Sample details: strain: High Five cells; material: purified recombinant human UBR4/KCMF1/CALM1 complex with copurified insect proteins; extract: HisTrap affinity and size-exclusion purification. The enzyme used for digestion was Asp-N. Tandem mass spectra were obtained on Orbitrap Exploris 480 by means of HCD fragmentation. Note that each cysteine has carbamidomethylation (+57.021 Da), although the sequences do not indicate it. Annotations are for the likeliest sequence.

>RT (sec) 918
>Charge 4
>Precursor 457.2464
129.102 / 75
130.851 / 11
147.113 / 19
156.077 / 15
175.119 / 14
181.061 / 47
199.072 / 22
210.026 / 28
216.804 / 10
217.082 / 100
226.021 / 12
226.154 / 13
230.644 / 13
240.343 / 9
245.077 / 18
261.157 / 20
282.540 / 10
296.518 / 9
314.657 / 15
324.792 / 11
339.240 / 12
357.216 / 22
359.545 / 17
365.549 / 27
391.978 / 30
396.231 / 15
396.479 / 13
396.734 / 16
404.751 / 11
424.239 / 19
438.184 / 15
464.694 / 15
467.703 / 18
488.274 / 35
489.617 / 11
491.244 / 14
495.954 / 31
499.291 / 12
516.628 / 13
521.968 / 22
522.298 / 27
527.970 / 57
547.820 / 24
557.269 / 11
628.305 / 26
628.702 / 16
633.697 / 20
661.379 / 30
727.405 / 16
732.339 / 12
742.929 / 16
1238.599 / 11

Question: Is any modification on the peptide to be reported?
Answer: No modification to report.

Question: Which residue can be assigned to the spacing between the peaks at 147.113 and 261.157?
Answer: Spacing 114.044 -> asparagine (N), residue mass 114.043.

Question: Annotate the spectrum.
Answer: [(147.11, "y1"), (261.16, "y2"), (491.24, "y4"), (628.31, "y5"), (314.66, "y5 2+"), (499.29, "y8 2+"), (547.82, "y9 2+"), (365.55, "y9 3+"), (742.93, "y12 2+"), (527.97, "y13 3+"), (396.23, "y13 4+"), (245.08, "b2"), (732.34, "b6"), (129.10, "y1-H2O"), (217.08, "a2"), (339.24, "internal-PKI"), (488.27, "internal-PPRH"), (396.48, "y13 4+ isotope"), (396.73, "y13 4+ 2nd isotope")]

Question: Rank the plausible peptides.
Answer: DEPPRHPKIKHTENK
Assignment confidence: near certain